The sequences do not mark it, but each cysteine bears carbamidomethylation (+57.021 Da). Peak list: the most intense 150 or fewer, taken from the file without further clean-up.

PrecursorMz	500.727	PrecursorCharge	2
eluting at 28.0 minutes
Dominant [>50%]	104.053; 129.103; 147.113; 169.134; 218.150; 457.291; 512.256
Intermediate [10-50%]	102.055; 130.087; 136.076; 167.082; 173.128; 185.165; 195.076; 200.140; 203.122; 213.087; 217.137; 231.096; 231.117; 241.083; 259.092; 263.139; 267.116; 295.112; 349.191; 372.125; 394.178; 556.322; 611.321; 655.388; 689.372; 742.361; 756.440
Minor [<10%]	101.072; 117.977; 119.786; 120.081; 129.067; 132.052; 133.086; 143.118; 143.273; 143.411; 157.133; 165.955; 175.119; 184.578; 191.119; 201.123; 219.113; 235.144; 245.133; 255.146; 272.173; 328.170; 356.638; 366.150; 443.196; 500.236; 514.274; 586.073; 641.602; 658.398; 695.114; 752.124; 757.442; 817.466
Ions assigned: y1 = 147.11; y2 = 218.15; y3 = 349.19; y4 = 512.26; y5 = 611.32; y6 = 742.36; b2 = 259.09; y1-H2O = 129.10; y1-NH3 = 130.09; y2-H2O = 200.14; y2-NH3 = 201.12; b2-H2O = 241.08; b3-H2O = 372.13; a1 = 102.06; a2 = 231.10; int MV-CO = 203.12; int MV = 231.12; int VY-CO = 235.14; int VY = 263.14; int YM-CO = 267.12; int YM = 295.11; int YMA = 366.15; int MVY = 394.18; imm. M = 104.05; imm. Y = 136.08
Interpretation: EEMVYMAK
Match probability: 99%
Modified residues: none; Elemental formula: C43H69N9O14S2; Monoisotopic mass: 999.4405 Da; Bonds covered: 6 of 7; Order taken from the database: none

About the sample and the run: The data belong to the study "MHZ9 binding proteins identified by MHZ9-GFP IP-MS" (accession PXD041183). The sample is from Oryza sativa. Recorded for this sample: material: etiolated seedlings; treatment: ethylene; dose: 10 μL/L; time: 8 h ethylene, 2-day-old seedlings; extract: GFP-Trap immunoprecipitation. Digest: trypsin. These spectra were measured on Q Exactive.